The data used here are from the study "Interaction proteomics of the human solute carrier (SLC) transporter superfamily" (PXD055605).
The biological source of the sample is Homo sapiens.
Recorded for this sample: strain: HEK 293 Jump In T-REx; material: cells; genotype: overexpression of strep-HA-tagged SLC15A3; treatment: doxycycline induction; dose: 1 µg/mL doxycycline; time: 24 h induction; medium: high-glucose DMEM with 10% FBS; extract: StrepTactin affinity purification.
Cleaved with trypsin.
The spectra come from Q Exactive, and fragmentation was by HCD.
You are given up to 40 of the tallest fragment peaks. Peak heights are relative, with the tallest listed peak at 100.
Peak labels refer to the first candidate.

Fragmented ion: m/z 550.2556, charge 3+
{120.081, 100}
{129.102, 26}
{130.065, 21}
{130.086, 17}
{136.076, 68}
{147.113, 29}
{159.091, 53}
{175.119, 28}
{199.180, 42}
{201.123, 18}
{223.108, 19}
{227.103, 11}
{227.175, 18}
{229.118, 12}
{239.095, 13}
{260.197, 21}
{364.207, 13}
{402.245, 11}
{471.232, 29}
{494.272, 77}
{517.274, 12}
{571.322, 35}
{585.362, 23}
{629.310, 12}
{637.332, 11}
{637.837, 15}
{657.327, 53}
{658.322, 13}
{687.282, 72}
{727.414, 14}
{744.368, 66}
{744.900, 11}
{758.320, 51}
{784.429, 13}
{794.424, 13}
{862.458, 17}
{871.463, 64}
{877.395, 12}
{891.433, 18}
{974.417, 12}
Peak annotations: {"immonium F": 120.081, "immonium Y": 136.076, "immonium W": 159.091, "y1": 175.119, "y4": 494.272, "b5": 687.282, "y6": 744.368, "b6": 758.320, "y7": 891.433, "b8-H2O": 974.417}
Matches:
  WRDNDAFSYGYVR, probability 99%
Molecular formula: C75H101N21O22 | Explained intensity: 47% | Bonds covered: 5 of 12 | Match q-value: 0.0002 | Residues the ladder does not order: W1-D5, S8-Y9, G10-V12